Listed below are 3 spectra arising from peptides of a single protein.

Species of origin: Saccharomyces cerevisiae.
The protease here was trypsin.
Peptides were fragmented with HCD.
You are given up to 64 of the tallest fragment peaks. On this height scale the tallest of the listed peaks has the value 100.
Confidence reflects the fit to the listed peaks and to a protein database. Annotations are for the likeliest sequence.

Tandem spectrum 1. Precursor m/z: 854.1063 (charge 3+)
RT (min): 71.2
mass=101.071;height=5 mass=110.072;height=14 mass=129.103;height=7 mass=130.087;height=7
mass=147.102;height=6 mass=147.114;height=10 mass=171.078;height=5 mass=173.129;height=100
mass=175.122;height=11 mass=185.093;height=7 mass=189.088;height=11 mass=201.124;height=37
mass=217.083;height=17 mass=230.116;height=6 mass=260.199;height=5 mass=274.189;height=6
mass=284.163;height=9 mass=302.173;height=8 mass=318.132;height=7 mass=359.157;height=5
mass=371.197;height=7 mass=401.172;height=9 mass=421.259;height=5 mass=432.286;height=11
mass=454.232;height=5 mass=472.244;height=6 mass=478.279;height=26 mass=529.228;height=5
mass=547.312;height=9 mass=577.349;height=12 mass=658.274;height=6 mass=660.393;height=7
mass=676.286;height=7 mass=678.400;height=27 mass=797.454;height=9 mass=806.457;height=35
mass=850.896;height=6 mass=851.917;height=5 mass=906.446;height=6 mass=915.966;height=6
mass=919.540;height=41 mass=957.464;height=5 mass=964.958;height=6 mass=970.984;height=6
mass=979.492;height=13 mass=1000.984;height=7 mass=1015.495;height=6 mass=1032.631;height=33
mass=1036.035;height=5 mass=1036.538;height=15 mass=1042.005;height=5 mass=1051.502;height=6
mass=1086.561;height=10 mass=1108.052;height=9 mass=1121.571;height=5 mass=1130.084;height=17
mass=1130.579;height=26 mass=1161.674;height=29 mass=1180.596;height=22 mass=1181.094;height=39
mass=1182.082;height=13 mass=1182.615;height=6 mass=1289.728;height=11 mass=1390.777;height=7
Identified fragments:
  101.07 immonium Q
  110.07 immonium H
  129.10 y1-H2O
  130.09 y1-NH3
  147.11 y1
  173.13 a2
  201.12 b2
  260.20 y2
  284.16 b3-H2O
  302.17 b3
  371.20 b4-H2O
  432.29 y4
  472.24 b5-H2O
  547.31 y5
  660.39 y6
  797.45 y7
  906.45 y15-H2O++
  970.98 y16-NH3++
  979.49 y16++
  1036.04 y17++
  1086.56 y18++
  1121.57 y19-NH3++
  1130.08 y19++
  1130.58 y19++ isotope
  1180.60 y20++
  1181.09 y20++ isotope
Best hit: SLTSTIQQFRDDELEHLDTAIK
Conf.: 0.99
Probable co-eluting peptide: SETTQELLQTVGFVR, 2+, precursor 854.45. Ions: y1 175.12, b2 217.08, y2 274.19, b3 318.13, y3 421.26, y4 478.28, y5 577.35, b6 676.29, y6 678.40, y7 806.46, y8 919.54, y9 1032.63, y10 1161.67, y11 1289.73, y12 1390.78

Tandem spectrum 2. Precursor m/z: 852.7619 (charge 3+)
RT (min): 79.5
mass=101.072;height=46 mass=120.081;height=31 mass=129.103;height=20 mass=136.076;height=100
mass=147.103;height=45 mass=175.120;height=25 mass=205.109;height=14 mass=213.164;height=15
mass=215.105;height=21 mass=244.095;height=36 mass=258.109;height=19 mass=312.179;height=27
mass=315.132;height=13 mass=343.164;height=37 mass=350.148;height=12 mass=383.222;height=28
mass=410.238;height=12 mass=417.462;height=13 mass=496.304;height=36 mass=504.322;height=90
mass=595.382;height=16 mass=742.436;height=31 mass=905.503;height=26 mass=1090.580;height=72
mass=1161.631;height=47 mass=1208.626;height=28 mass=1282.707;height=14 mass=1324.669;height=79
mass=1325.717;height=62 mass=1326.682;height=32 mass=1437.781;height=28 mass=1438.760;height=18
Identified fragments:
  101.07 immonium Q
  120.08 immonium F
  136.08 immonium Y
  175.12 y1
  215.11 b2
  244.10 DQ internal
  258.11 AGE internal
  312.18 y2
  315.13 DQA internal
  343.16 b3
  383.22 y3
  496.30 y4
  595.38 y5
  742.44 y6
  905.50 y7
  1090.58 y9
  1161.63 y10
  1324.67 y11
  1437.78 y12
Best hit: VDQAGELGADYIYAGQYFVLAHR
Conf.: 0.99

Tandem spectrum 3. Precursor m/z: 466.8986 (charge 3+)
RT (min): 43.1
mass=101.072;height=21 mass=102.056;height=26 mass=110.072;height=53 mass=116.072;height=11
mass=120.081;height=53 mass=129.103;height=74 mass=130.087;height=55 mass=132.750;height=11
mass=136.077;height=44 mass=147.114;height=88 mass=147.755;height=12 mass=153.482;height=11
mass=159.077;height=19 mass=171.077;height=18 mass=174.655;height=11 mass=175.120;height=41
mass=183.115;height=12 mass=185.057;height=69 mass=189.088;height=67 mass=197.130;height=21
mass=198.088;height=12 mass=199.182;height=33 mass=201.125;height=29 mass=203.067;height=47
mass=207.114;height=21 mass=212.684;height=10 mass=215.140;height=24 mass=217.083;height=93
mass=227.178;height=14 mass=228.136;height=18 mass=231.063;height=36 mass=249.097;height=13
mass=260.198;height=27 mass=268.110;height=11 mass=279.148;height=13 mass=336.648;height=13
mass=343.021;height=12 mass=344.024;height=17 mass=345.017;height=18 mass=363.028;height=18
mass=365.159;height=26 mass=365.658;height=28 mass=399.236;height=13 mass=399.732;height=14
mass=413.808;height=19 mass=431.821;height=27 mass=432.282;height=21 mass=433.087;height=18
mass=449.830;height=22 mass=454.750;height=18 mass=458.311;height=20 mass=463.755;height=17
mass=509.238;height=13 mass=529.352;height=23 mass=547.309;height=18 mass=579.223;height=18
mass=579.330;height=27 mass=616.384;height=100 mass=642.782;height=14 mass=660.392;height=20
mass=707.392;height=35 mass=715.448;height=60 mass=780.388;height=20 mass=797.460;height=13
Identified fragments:
  102.06 immonium E
  110.07 immonium H
  129.10 y1-H2O
  130.09 y1-NH3
  147.11 y1
  203.07 a2
  231.06 b2
  260.20 y2
  399.24 y7++
  432.28 y4
  454.75 y8-H2O++
  463.76 y8++
  509.24 ELEH internal
  547.31 y5
  660.39 y6
  797.46 y7
Best hit: DDELEHLDTAIK
Conf.: 0.99

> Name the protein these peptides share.
5-demethoxyubiquinone hydroxylase, mitochondrial (CAT5, P41735).

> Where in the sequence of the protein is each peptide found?
VDQAGELGADYIYAGQYFVLAHR (58-80), SLTSTIQQFRDDELEHLDTAIK (182-203), DDELEHLDTAIK (192-203).

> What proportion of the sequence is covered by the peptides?
Sequence coverage is 19% (45 of 233 residues).